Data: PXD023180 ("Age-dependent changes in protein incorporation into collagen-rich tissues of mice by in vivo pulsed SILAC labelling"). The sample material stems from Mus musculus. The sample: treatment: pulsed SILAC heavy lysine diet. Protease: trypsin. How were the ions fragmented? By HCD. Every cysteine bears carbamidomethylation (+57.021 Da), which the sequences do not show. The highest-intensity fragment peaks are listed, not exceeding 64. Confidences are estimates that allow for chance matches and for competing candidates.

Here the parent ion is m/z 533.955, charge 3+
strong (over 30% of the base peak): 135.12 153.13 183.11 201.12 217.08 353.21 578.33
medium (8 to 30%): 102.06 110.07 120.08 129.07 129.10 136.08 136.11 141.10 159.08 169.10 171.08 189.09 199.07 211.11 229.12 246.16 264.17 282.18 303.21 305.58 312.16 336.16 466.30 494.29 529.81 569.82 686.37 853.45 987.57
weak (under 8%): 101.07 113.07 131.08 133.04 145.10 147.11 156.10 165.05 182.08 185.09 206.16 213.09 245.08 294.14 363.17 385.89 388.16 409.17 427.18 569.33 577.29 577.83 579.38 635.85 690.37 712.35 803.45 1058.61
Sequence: EVTDPAK(+6.02)CNLLAEK(+6.02)
Confidence: high
Modifications: a heavy SILAC label on K7 and a heavy SILAC label on K14; Formula: C55[13C]12H114N18O24S; Calculated monoisotopic mass: 1598.8377 Da; Bond coverage: 11 of 13; Measured neutral mass: 1598.843 Da
Interpreted peaks:
102.06 a1
133.04 immonium C(cam)
135.12 y1-H2O
136.11 y1-NH3
141.10 PA-CO internal
153.13 y1
169.10 PA internal
185.09 DP-CO internal
189.09 TD-CO internal
199.07 TD-H2O internal
201.12 a2
206.16 AK(+6.02) internal
211.11 b2-H2O
213.09 DP internal
217.08 TD internal
229.12 b2
264.17 y2-H2O
282.18 y2
303.21 PAK(+6.02) internal
312.16 b3-H2O
353.21 y3
388.16 CNL internal
427.18 b4-H2O
466.30 y4
494.29 y8^2
529.81 y9^2
569.33 y10-H2O^2
569.82 y10-NH3^2
577.29 PAK(+6.02)CN internal
578.33 y10^2
579.38 y5
635.85 y11^2
686.37 y12^2
690.37 PAK(+6.02)CNL internal
853.45 y7
987.57 y8
1058.61 y9